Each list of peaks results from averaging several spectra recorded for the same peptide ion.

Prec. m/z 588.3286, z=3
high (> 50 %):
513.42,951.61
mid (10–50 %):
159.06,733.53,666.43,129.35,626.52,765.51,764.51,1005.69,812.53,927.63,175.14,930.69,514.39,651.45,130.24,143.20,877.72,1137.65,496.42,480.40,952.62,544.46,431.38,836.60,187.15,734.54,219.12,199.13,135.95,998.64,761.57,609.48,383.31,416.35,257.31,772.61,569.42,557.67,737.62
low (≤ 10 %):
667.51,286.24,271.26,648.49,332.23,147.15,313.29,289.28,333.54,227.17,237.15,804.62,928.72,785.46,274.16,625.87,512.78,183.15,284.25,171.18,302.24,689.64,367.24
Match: NRPQLGVADWLPLQR, 0.99
Chemical formula: C79H127N25O21
Peak labels:
175.14,y(1)
416.35,y(3)
513.42,y(4)
257.31,y(4)++
626.52,y(5)
812.53,y(6)
927.63,y(7)
998.64,y(8)
271.26,b(2)
496.42,b(4)
666.43,b(6)
765.51,b(7)
383.31,b(7)++
836.60,b(8)
951.61,b(9)
1137.65,b(10)
286.24,y(2)-NH3
689.64,y(12)-H2O++
609.48,b(5) or y(5)-NH3
159.06,Imm-W
514.39,y(4) 13C
667.51,b(6) 13C
928.72,y(7) 13C
952.62,b(9) 13C

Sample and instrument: In terms of species, the sample is from Zea mays. Fragmentation was carried out by HCD. Fragment masses are of low resolution, good to about 0.5 m/z.